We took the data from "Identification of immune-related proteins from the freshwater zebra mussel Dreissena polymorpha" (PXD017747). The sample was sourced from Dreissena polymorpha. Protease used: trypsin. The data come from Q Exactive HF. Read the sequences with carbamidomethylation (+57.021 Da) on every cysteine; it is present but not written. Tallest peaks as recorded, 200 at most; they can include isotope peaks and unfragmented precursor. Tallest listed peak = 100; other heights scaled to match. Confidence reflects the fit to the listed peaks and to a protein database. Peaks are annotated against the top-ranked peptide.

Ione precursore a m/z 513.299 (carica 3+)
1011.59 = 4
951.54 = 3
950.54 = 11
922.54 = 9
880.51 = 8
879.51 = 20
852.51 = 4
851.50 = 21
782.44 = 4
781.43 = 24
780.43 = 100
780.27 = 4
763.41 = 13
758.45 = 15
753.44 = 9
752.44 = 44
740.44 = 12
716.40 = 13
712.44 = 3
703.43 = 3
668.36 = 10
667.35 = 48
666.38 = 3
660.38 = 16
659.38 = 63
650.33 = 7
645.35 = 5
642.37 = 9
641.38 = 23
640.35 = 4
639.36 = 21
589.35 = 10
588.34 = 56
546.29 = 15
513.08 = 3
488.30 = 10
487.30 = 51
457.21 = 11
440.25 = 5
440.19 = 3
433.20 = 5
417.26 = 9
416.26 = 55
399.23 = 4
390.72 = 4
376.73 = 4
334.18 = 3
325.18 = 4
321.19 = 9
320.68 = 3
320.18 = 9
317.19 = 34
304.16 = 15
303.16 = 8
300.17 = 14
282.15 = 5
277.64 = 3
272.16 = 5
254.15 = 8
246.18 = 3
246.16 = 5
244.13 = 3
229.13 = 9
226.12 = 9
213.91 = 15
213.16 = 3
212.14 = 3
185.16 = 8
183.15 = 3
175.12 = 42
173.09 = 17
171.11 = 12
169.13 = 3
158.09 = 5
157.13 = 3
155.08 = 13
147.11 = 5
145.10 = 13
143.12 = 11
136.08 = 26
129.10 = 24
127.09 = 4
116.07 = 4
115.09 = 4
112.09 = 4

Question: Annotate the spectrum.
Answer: 112.09: immonium R-NH3, 143.12: int(VA-CO), 145.10: int(AT-CO), 155.08: int(AT-H2O), 158.09: y1-NH3, 171.11: int(VA), 173.09: int(AT), 175.12: y1, 185.16: int(LV-CO), 213.16: int(LV), 226.12: int(ATA-H2O), 229.13: y2-NH3, 244.13: int(ATA), 246.16: y2, 254.15: int(VAT-H2O), 272.16: int(VAT), 277.64: b5 2+, 300.17: y3-NH3, 317.19: y3, 321.19: y7-H2O 2+, 334.18: b6 2+, 390.72: b7 2+, 399.23: y4-NH3, 416.26: y4, 417.26: y4 isotope, 440.19: b4-NH3, 440.25: b8 2+, 457.21: b4, 487.30: y5, 488.30: y5 isotope, 588.34: y6, 589.35: y6 isotope, 639.36: a6, 641.38: y7-H2O, 650.33: b6-NH3, 659.38: y7, 660.38: y7 isotope, 667.35: b6, 668.36: b6 isotope, 740.44: y8-H2O, 752.44: a7, 753.44: a7 isotope, 758.45: y8, 763.41: b7-NH3, 780.43: b7, 781.43: b7 isotope, 782.44: b7 2nd isotope, 851.50: a8, 852.51: a8 isotope, 879.51: b8, 880.51: b8 isotope, 922.54: a9, 950.54: b9, 951.54: b9 isotope

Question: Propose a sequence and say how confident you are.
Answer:
1. NGERPILVATAVAAR [0.99]

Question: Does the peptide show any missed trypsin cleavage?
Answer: Missed cleavages: none.

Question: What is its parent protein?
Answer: RNA helicase (DPMN_135998, A0A9D4JDD9), residues 615 to 629.

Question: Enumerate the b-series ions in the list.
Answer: b4, b5, b6, b7, b8 and b9.